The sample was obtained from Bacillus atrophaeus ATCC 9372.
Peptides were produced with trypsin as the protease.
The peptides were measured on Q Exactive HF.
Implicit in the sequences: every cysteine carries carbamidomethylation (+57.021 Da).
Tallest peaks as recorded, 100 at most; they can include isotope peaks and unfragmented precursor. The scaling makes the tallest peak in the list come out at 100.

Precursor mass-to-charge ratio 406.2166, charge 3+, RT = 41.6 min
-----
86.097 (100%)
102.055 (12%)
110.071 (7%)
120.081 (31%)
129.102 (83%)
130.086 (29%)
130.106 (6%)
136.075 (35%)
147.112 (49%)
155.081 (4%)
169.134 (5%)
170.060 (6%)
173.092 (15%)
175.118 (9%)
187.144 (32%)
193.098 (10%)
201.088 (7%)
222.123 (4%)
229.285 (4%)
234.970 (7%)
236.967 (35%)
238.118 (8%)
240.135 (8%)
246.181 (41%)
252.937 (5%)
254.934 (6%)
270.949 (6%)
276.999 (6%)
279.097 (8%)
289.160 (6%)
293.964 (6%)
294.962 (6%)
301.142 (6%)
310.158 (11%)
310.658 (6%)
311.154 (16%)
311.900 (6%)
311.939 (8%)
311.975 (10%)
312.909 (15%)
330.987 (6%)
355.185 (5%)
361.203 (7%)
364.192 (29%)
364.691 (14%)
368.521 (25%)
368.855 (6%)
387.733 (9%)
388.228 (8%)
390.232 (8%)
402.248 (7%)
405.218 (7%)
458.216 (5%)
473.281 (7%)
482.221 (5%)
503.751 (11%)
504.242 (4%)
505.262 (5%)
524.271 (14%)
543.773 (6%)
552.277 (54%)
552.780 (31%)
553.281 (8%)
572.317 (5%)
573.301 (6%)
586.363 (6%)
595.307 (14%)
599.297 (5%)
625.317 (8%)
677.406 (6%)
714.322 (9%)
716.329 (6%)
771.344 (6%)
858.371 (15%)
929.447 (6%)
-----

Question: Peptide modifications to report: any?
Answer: None.

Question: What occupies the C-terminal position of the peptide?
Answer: It is lysine (K).

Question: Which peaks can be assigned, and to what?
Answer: y1 147.112 | y2 246.181 | y4 390.232 | y5 505.262 | y9 2+ 503.751 | y10 2+ 552.277 | y10 3+ 368.521 | y1-H2O 129.102 | y1-NH3 130.086 | internal-PVRMD 599.297 | internal-PVRMDD 714.322 | immonium L/I 86.097 | y1-H2O iso1 130.106 | y10 3+ iso1 368.855 | y10 2+ iso1 552.780 | y10 2+ iso2 553.281

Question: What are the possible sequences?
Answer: IPVRMDDGSVK
Confidence: secure, 99%